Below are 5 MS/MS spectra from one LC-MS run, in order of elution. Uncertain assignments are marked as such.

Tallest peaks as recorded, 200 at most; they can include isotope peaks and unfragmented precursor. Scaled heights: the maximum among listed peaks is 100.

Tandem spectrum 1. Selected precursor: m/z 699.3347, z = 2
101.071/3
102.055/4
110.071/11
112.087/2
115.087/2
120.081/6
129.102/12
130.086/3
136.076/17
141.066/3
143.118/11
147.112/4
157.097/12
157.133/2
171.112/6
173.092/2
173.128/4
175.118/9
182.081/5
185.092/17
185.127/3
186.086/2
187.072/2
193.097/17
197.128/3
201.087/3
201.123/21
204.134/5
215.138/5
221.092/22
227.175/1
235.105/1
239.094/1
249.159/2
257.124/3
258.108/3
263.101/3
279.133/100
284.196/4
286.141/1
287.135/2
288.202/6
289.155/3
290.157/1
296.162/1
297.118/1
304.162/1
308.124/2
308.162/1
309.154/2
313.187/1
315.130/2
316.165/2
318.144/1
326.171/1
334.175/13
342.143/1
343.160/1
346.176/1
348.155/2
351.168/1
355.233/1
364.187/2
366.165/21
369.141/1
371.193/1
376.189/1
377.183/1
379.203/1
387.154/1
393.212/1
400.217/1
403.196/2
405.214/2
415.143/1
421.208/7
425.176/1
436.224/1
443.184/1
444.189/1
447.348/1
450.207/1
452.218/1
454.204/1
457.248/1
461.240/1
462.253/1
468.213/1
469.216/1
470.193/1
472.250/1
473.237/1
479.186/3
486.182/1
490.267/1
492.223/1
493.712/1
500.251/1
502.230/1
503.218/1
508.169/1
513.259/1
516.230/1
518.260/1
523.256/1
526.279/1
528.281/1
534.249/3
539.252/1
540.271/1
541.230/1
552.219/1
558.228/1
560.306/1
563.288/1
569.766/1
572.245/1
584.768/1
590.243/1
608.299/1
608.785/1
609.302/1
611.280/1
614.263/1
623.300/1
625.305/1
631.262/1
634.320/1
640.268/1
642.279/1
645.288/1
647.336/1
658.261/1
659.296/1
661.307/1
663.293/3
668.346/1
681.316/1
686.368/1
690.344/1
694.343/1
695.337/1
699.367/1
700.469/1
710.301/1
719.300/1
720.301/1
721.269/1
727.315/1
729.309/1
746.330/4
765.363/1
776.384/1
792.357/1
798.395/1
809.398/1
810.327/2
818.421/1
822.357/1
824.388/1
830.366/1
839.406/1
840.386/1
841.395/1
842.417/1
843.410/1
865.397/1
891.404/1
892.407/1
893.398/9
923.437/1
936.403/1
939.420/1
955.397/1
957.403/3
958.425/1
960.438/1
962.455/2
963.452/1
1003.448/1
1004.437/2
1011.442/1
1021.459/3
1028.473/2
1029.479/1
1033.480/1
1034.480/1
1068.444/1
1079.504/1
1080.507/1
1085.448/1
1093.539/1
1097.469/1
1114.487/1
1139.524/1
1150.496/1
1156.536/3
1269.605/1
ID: NYVKSIDSDGDGK (unlikely, 25%); or something unlisted (likely, 75%)
Precursor neutral mass: 1396.655 Da
Peaks accounted for: 129.102 = y1-H2O, 130.086 = y1-NH3, 136.076 = imm. Y, 147.112 = y1, 204.134 = y2, 376.189 = y4, 377.183 = b3, 502.230 = y10-H2O^2, 893.398 = y9, 1003.448 = y10-H2O, 1004.437 = y10-NH3, 1021.459 = y10, 1079.504 = b10, 1080.507 = b10+i

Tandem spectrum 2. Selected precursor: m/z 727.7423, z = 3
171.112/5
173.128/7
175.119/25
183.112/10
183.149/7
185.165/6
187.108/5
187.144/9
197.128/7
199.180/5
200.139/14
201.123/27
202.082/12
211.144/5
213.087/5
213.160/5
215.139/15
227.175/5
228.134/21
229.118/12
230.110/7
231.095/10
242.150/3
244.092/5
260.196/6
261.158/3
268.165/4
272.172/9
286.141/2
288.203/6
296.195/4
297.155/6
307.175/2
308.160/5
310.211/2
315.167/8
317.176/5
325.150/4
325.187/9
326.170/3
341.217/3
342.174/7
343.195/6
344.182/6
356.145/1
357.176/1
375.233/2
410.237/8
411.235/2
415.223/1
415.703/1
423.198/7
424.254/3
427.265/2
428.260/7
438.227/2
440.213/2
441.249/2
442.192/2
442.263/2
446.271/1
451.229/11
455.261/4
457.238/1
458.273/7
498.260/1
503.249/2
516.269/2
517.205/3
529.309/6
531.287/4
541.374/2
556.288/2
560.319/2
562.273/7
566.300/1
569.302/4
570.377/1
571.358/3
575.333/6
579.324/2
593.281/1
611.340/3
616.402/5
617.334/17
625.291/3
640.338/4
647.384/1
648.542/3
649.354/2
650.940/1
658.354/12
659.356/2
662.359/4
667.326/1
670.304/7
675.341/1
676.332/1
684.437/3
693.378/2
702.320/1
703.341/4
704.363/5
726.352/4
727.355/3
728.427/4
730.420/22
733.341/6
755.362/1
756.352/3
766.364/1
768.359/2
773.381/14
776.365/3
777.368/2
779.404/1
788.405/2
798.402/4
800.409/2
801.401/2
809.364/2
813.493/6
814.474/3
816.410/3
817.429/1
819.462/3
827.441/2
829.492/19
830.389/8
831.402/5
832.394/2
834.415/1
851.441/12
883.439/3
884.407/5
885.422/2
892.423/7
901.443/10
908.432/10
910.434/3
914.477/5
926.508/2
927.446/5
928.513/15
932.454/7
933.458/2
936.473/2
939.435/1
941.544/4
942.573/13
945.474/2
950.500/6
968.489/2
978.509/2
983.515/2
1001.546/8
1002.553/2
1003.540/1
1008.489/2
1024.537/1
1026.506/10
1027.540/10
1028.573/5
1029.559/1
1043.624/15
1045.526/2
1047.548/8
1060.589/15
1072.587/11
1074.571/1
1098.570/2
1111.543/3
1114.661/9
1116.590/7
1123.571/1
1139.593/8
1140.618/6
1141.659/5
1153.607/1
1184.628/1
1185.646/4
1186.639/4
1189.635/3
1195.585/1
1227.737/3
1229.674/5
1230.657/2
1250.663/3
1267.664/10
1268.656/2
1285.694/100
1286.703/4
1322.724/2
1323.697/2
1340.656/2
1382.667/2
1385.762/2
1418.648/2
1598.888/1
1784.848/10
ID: GGLNIQTLVPQSELDKEVIK (probable, 85%); or something unlisted (unlikely, 15%)
PTMs: none
Formula: C96H165N25O32
Calculated mass: 2180.2052 Da
Source protein: Developmentally-regulated GTP-binding protein 1 (A0A3Q0KT52)
Precursor neutral mass: 2180.205 Da
Peaks accounted for: 200.139 = a3, 228.134 = b3, 260.196 = y2, 310.211 = LVP internal, 325.150 = b4-NH3, 325.187 = VPQ internal, 341.217 = LNI internal, 342.174 = b4, 343.195 = IQT internal, 427.265 = a5, 442.192 = PQSE internal, 442.263 = QTLV internal, 455.261 = b5, 457.238 = NIQT internal, 616.402 = y5, 670.304 = PQSELD internal, 1060.589 = y9, 1285.694 = y11, 1286.703 = y11+i, 1598.888 = y14
Probable second peptide in the scan: SNILVDEIIPVSR, charge 2, m/z 727.91; its peaks: 175.119 = y1, 202.082 = b2, 315.167 = b3, 458.273 = y4, 571.358 = y5, 684.437 = y6, 928.513 = y8

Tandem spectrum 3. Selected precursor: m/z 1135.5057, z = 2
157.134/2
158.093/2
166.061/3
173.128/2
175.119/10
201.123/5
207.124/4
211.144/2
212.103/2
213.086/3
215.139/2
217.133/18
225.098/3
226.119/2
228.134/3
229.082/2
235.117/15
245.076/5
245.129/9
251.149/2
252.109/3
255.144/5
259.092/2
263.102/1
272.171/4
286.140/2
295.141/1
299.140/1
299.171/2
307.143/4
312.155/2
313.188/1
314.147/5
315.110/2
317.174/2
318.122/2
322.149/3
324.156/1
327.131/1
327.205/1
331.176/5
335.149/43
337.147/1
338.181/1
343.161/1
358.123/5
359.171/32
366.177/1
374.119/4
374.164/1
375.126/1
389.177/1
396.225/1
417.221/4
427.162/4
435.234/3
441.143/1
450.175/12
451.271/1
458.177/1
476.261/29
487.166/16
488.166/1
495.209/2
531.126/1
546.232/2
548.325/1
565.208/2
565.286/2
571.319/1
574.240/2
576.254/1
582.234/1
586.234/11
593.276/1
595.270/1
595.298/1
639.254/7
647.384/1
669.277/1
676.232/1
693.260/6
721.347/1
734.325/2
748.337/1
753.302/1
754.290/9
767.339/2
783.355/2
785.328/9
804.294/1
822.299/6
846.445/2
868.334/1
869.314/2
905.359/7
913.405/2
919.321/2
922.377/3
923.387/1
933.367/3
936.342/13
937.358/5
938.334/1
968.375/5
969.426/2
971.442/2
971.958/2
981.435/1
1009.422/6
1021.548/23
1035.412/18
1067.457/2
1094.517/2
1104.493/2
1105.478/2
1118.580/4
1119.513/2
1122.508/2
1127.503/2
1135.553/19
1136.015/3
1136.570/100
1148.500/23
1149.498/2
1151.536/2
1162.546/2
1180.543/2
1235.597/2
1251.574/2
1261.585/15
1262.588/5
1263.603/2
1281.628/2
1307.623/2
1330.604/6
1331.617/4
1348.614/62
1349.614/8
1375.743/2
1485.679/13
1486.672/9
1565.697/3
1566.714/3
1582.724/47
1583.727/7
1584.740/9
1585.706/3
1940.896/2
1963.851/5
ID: unidentified
Precursor neutral mass: 2268.997 Da

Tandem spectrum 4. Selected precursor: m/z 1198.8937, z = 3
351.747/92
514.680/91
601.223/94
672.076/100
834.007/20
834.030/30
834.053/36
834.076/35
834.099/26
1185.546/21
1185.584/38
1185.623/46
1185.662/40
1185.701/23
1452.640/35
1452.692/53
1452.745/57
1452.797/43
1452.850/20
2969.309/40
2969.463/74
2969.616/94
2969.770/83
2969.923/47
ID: unassigned
Precursor neutral mass: 3593.659 Da

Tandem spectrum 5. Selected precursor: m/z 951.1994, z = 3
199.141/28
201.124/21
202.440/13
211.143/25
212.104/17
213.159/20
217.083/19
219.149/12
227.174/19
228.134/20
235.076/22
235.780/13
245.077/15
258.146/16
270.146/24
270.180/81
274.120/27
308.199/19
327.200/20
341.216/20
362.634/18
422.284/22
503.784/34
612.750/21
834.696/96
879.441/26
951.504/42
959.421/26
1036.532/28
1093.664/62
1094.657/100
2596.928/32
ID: none found
Precursor neutral mass: 2850.576 Da

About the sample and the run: Sampled organism(s): Schistosoma mansoni. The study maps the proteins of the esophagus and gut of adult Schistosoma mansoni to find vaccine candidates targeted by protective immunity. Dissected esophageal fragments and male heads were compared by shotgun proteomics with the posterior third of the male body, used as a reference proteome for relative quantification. Recorded for this sample: material: male head; time: adult, 45 days after mouse infection; sex: male. The protease here was trypsin.